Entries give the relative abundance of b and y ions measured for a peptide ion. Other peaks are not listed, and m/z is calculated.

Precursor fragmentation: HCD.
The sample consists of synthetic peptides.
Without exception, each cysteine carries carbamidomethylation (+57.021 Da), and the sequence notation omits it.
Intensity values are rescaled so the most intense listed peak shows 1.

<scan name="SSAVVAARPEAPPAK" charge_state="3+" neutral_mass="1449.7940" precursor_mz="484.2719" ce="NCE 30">
<mz>147.113 175.071 242.150 246.108 315.203 345.177 412.255 420.240 433.248 468.767 483.293 484.762 504.285 553.819 603.354 638.872 682.388 709.388 865.489 1007.563</mz>
<y>0.188 0.152 0.019 0.176 0.041 0.110 0.114 0.024 0.024 0.074 0.052 0.484 0.416 1.000 0.447 0.439 0.065 0.042 0.072 0.032</y>
<ion>"y1" "b2" "y5++" "b3" "y3" "b4" "y4" "b9++" "y8++" "y9++" "y5" "b10++" "y10++" "y11++" "y12++" "y13++" "y14++" "y7" "y8" "y10"</ion>
</scan>

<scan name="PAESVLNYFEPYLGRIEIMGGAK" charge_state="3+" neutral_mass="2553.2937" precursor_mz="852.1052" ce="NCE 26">
<mz>147.113 169.097 218.150 298.140 332.193 385.172 484.240 516.287 597.324 702.887 711.367 767.408 840.943 874.430 922.474 979.496 1036.038 1085.572 1129.088 1193.609 1229.128</mz>
<y>0.109 0.311 0.040 0.390 0.045 0.215 0.187 0.054 0.226 0.352 0.108 0.197 0.470 0.081 0.384 0.672 1.000 0.128 0.300 0.297 0.119</y>
<ion>"y1" "b2" "y2" "b3" "y4" "b4" "b5" "y10++" "b6" "y13++" "b7" "y14++" "y15++" "b8" "y16++" "y17++" "y18++" "y19++" "y20++" "y21++" "y22++"</ion>
</scan>

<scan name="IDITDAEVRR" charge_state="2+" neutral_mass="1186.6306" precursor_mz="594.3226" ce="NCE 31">
<mz>175.119 229.118 315.688 342.202 423.725 430.288 443.250 480.267 537.781 558.277 559.331 630.368 745.395 846.443 959.527 1013.526 1074.554</mz>
<y>0.189 0.112 0.447 0.033 0.073 0.064 0.009 1.000 0.112 0.031 0.006 0.110 0.040 0.073 0.024 0.070 0.022</y>
<ion>"y1" "b2" "y5++" "b3" "y7++" "y3" "b4" "y8++" "y9++" "b5" "y4" "y5" "y6" "y7" "y8" "b9" "y9"</ion>
</scan>

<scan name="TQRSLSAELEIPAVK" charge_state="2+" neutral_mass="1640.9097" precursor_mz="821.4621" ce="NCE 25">
<mz>147.113 246.181 414.271 527.355 558.288 614.830 663.357 698.875 748.409 873.442 1115.569 1228.653 1495.812</mz>
<y>0.155 0.138 1.000 0.216 0.205 0.134 0.040 0.138 0.057 0.150 0.459 0.951 0.064</y>
<ion>"y1" "y2" "y4" "y5" "b10++" "b11++" "b12++" "b13++" "b14++" "b8" "b10" "b11" "b14"</ion>
</scan>

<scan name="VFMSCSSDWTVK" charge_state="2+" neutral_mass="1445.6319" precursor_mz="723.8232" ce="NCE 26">
<mz>147.113 246.181 247.144 347.229 378.185 465.217 491.719 533.308 535.235 600.755 625.247 648.335 674.289 735.367 822.399 982.430 1069.462 1200.502 1347.571</mz>
<y>0.058 0.046 1.000 0.094 0.094 0.027 0.094 0.119 0.068 0.239 0.017 0.066 0.162 0.156 0.308 0.406 0.890 0.780 0.072</y>
<ion>"y1" "y2" "b2" "y3" "b3" "b4" "y8++" "y4" "y9++" "y10++" "b5" "y5" "y11++" "y6" "y7" "y8" "y9" "y10" "y11"</ion>
</scan>

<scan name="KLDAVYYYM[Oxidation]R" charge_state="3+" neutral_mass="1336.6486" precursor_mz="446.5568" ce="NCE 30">
<mz>175.119 242.186 243.112 322.154 324.644 357.213 428.250 485.218 527.319 648.281 690.382 811.344 853.445</mz>
<y>0.304 0.034 0.040 0.219 0.142 0.144 0.443 1.000 0.895 0.782 0.403 0.217 0.024</y>
<ion>"y1" "b2" "y3++" "y2" "y4++" "b3" "b4" "y3" "b5" "y4" "b6" "y5" "b7"</ion>
</scan>

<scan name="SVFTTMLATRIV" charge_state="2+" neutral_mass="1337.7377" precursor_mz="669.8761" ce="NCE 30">
<mz>118.086 187.108 231.170 334.176 387.271 435.224 488.319 559.356 672.440 803.481 904.528 1005.576 1108.582 1152.645</mz>
<y>0.150 0.493 0.156 0.243 0.102 0.107 0.484 0.718 1.000 0.587 0.690 0.606 0.259 0.477</y>
<ion>"y1" "b2" "y2" "b3" "y3" "b4" "y4" "y5" "y6" "y7" "y8" "y9" "b10" "y10"</ion>
</scan>

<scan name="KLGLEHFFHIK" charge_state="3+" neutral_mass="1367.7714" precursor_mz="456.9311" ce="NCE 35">
<mz>147.113 242.186 260.197 339.700 346.200 397.256 414.729 544.324 555.298 564.303 620.846 678.393 691.393 828.452 957.494 972.530</mz>
<y>1.000 0.134 0.423 0.109 0.073 0.196 0.232 0.215 0.161 0.332 0.375 0.126 0.661 0.170 0.067 0.081</y>
<ion>"y1" "b2" "y2" "b6++" "y5++" "y3" "y6++" "y4" "b9++" "y9++" "y10++" "b6" "y5" "y6" "y7" "b8"</ion>
</scan>

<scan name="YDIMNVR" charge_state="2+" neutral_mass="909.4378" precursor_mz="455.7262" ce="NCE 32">
<mz>175.119 274.187 279.098 316.681 388.230 392.182 519.271 632.355 747.382</mz>
<y>0.170 0.052 0.333 0.007 0.252 0.036 0.803 1.000 0.850</y>
<ion>"y1" "y2" "b2" "y5++" "y3" "b3" "y4" "y5" "y6"</ion>
</scan>